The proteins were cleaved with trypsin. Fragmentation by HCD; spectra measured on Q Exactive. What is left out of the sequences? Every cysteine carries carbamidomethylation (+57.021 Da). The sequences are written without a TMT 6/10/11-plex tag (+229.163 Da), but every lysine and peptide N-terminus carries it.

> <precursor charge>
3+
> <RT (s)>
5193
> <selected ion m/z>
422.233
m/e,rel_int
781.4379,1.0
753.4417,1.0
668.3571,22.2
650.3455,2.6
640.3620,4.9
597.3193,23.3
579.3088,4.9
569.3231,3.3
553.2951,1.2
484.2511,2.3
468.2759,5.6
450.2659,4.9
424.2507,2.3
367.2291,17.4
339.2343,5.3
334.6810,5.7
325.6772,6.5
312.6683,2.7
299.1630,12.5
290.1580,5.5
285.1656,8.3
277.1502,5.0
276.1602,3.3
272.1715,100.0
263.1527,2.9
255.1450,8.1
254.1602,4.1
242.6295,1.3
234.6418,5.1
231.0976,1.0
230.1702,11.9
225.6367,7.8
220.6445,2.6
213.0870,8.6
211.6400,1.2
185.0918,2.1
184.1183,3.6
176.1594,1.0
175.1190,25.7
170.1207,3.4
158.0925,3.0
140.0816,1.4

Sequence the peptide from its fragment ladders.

The precursor m/z of 422.233 at charge 3+ translates to a neutral mass of 1263.677 Da.

y series, C-terminal end first, starting from the mass of water plus a proton (19.018):
y1 175.1190: +156.1012 = R
y2 272.1715: +97.0525 = P
y4 484.2511: +212.0796 = possibly D + P (order not shown)
Taking the last y ion from MH+ leaves 780.43 = residues left unassigned

b series, read from the N-terminus, starting from a proton (1.007):
b1 367.2291: +366.2218 = H with the terminal +229.16
b2 468.2759: +101.0468 = T
b3 597.3193: +129.0434 = E
b4 668.3571: +71.0378 = A
b5 781.4379: +113.0808 = L/I

The steps fix HTEAL<gap 212.0796>PR, where a mass stands for residues that they leave open. Mass does not tell L from I, so L stands for either.

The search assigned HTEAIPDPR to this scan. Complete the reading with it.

PD weighs 212.080, for the gap of 212.0796.
Its calculated mass is 1263.677 Da, and the precursor gives 1263.677.

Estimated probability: 0.99
Explained peaks: 175.1190 [y1+], 272.1715 [y2+], 484.2511 [y4+], 242.6295 [y4++], 367.2291 [b1+], 184.1183 [b1++], 468.2759 [b2+], 234.6418 [b2++], 597.3193 [b3+], 299.1630 [b3++], 668.3571 [b4+], 334.6810 [b4++], 781.4379 [b5+], 158.0925 [y1-NH3+], 254.1602 [y2-H2O+], 255.1450 [y2-NH3+], 450.2659 [b2-H2O+], 225.6367 [b2-H2O++], 579.3088 [b3-H2O+], 290.1580 [b3-H2O++], 650.3455 [b4-H2O+], 325.6772 [b4-H2O++], 339.2343 [a1+], 569.3231 [a3+], 640.3620 [a4+], 753.4417 [a5+], 185.0918 [internal PD-CO], 213.0870 [internal PD], 231.0976 [internal TE], 230.1702 [intact tag]